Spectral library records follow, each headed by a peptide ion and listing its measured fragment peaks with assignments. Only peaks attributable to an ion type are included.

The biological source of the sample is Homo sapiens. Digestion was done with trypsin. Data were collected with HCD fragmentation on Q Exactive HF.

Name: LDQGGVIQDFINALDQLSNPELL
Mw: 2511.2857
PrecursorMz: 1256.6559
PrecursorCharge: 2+
mass: [199.11,201.12,212.10,227.10,242.15,244.09,245.19,340.19,341.15,357.18,453.27,454.23,471.21,471.28,552.27,553.26,570.29,585.33,655.34,683.37,926.46,1055.52,1073.53,1186.61,1300.65,1353.66,1354.68,1371.69,1467.77,1484.76,1840.97]
RelativeIntensity: [23,8,10,100,9,10,11,61,12,14,13,8,8,92,10,8,29,10,13,19,11,8,15,18,8,8,10,19,11,9,9]
annotation: ["int(PE-28)","a2","int(NP)","int(PE)","int(IQ)","int(DQ)","y2","int(PEL)","int(NPE)","b3","y4-18","int(NPEL)","b5","y4","b6-18","b6-17","b6","y5","y6-17","b7","b9","b10-18","b10","b11","b12","b13-18","b13-17","b13","b14-17","b14","b17"]
ID confidence: 99%

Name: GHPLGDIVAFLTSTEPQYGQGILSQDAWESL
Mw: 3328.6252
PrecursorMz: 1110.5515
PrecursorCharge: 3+
mass: [316.13,330.17,348.18,373.15,383.19,389.18,402.16,430.73,504.27,534.25,560.81,561.31,574.26,577.27,611.34,690.36,789.43,860.46,1007.53,1048.49,1120.62,1161.59,1189.61,1203.63,1221.66,1308.69,1391.72,1403.68,1409.74,1520.78,1538.79,1773.85,1791.86]
RelativeIntensity: [23,10,11,10,10,12,14,13,20,12,9,12,20,14,15,32,47,88,100,16,51,10,12,12,25,16,11,10,16,29,51,10,39]
annotation: ["int(WE)","y3-18","y3","int(DAW)","int(PLGD)","int(PQY)","int(SQDA)","b9^2","b10^2","y4","b11^2","b11^2 M+1","int(PQYGQ)","b6","b12^2","b7","b8","b9","b10","y9","b11","y10","b23-17^2","b12-18","b12","b13","b14-18","y13","b14","b15-18","b15","y16-18","y16"]
ID confidence: 98%

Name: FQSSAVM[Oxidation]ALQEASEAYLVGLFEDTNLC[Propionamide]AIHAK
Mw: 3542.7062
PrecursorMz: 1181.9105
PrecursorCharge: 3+
mass: [259.11,276.13,288.12,329.15,355.21,363.17,468.29,503.22,521.23,539.33,602.29,620.30,713.38,716.85,767.34,826.46,838.37,933.44,940.50,951.46,1041.55,1079.51,1156.58,1208.56,1279.61,1280.61,1285.63,1432.69,1545.79,1566.73,1584.77,1585.77,1602.80,1701.87,1814.97,1978.02,2049.05,2265.12]
RelativeIntensity: [11,40,9,7,30,12,10,8,7,13,7,12,20,6,7,10,7,7,12,11,22,9,22,6,7,10,30,50,18,8,7,8,100,37,20,16,10,6]
annotation: ["b2-17","b2","int(EAS)","int(QEA)","y3","b3","y4","b5-18","b5","y5","b6-18","b6","y6","y12^2","b7","y7","b8","b9-18","y8","b9","y9","b10","y10","b11","b12","b12 M+1","y11","y12","y13","b15","y14-18","y14-17","y14","y15","y16","y17","y18","y20"]
ID confidence: 90%